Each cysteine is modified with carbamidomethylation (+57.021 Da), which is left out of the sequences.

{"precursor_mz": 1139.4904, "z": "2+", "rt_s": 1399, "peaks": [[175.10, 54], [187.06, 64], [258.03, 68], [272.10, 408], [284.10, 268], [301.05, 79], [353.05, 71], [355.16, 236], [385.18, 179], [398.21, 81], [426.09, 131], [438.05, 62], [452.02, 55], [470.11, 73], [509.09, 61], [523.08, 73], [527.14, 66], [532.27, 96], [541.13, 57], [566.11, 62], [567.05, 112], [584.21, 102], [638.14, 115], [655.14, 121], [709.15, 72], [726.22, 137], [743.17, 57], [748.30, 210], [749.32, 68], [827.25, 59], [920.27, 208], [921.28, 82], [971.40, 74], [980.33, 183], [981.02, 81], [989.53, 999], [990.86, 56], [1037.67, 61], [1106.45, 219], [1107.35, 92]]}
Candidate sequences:
- DANPGEAATTDEGEGDSEFLPR: near certain
Chemical formula: C93H140N26O41 | Monoisotopic mass: 2276.9669 Da | Error: -0.3 ppm | Intensity explained: 77% | Bonds covered: 14 of 21 | Neutral mass: 2276.966 Da | Order taken from the database: D1-A2, G5-E6, T10-E12, G13-E14, G15-D16, S17-E18
What each peak is: y1 at 175.10, b2 at 187.06, y2 at 272.10, b3-NH3 at 284.10, b3 at 301.05, y3 at 385.18, b4 at 398.21, b5-NH3 at 438.05, y4 at 532.27, b6-H2O at 566.11, b6-NH3 at 567.05, b6 at 584.21, b7-NH3 at 638.14, b7 at 655.14, b8-NH3 at 709.15, b8 at 726.22, y6 at 748.30, y6 iso1 at 749.32, b9 at 827.25, y8 at 920.27, y8 iso1 at 921.28, y19-H2O^2 at 980.33, y19^2 at 989.53, y10 at 1106.45, y10 iso1 at 1107.35

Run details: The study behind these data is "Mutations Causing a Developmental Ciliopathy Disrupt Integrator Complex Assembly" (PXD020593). Organisms in this study: Drosophila melanogaster and Homo sapiens. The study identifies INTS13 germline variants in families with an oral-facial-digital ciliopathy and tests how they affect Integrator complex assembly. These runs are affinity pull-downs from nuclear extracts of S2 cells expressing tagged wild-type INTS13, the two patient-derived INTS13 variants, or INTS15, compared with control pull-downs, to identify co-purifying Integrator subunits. enzyme=trypsin. Measured on Orbitrap Fusion. MS2 resolution: low (0.5 m/z tolerance).